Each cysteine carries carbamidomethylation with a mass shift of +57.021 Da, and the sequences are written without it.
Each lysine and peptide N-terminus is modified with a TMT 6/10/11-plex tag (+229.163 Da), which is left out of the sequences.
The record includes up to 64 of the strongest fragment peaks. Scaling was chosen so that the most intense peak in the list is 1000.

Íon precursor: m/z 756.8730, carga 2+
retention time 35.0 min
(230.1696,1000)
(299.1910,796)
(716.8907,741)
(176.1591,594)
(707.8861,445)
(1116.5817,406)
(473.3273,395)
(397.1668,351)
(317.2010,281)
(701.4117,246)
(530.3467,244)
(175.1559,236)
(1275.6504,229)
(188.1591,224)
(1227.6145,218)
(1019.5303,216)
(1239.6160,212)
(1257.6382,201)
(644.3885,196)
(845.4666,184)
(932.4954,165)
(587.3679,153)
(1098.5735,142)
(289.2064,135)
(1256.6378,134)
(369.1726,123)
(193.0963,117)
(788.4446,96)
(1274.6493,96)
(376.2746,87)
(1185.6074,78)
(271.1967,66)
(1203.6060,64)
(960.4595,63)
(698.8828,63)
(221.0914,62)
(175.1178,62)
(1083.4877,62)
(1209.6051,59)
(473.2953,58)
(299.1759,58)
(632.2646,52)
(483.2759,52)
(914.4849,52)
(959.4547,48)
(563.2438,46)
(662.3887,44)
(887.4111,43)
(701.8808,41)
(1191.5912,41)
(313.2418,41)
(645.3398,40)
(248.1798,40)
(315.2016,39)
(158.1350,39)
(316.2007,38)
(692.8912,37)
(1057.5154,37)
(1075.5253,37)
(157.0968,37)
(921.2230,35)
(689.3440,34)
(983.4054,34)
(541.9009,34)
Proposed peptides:
* S(+79.97)PSSGSGGGGPK: 99%
Mods: phosphorylation on S1
Chemical formula: C54[13C]8H104N15[15N]2O24P
Mass error: -4.8 ppm
Explained intensity: 45%
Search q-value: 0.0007
Source protein: Zinc finger protein 777 (ZNF777, Q9ULD5)
Protein positions: 623-634
Protein's organism: Homo sapiens
Observed mass: 1511.731 Da
Stretches of unproven order: none
Marked peaks:
(230.1696,1000) = cleaved tag
(299.1910,796) = unassigned
(716.8907,741) = unassigned
(176.1591,594) = unassigned
(707.8861,445) = precursor-H3PO4++
(1116.5817,406) = y11+
(473.3273,395) = y2+
(397.1668,351) = b1+
(317.2010,281) = unassigned
(701.4117,246) = y6+
(530.3467,244) = y3+
(175.1559,236) = unassigned
(1275.6504,229) = unassigned
(188.1591,224) = unassigned
(1227.6145,218) = unassigned
(1019.5303,216) = y10+
(1239.6160,212) = unassigned
(1257.6382,201) = unassigned
(644.3885,196) = y5+
(845.4666,184) = y8+
(932.4954,165) = y9+
(587.3679,153) = y4+
(1098.5735,142) = y11-H2O+
(289.2064,135) = unassigned
(1256.6378,134) = unassigned
(369.1726,123) = a1+
(193.0963,117) = unassigned
(788.4446,96) = y7+
(1274.6493,96) = unassigned
(376.2746,87) = y1+
(1185.6074,78) = unassigned
(271.1967,66) = unassigned
(1203.6060,64) = unassigned
(960.4595,63) = unassigned
(698.8828,63) = unassigned
(221.0914,62) = unassigned
(175.1178,62) = unassigned
(1083.4877,62) = unassigned
(1209.6051,59) = unassigned
(473.2953,58) = unassigned
(299.1759,58) = unassigned
(632.2646,52) = unassigned
(483.2759,52) = b3-H3PO4+
(914.4849,52) = y9-H2O+
(959.4547,48) = unassigned
(563.2438,46) = b3-H2O+
(662.3887,44) = unassigned
(887.4111,43) = unassigned
(701.8808,41) = unassigned
(1191.5912,41) = unassigned
(313.2418,41) = unassigned
(645.3398,40) = unassigned
(248.1798,40) = unassigned
(315.2016,39) = unassigned
(158.1350,39) = unassigned
(316.2007,38) = unassigned
(692.8912,37) = unassigned
(1057.5154,37) = unassigned
(1075.5253,37) = unassigned
(157.0968,37) = unassigned
(921.2230,35) = unassigned
(689.3440,34) = unassigned
(983.4054,34) = b9+
(541.9009,34) = unassigned

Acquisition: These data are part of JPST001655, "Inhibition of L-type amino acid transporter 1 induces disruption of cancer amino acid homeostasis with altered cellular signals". The sample comes from Homo sapiens. Experimental condition: material: biliary tract cancer cells; strain: KKU-055; time: 30 min; extract: Fe(III)-IMAC phosphopeptide enrichment. Proteolysis: trypsin. Spectrometer: Q Exactive.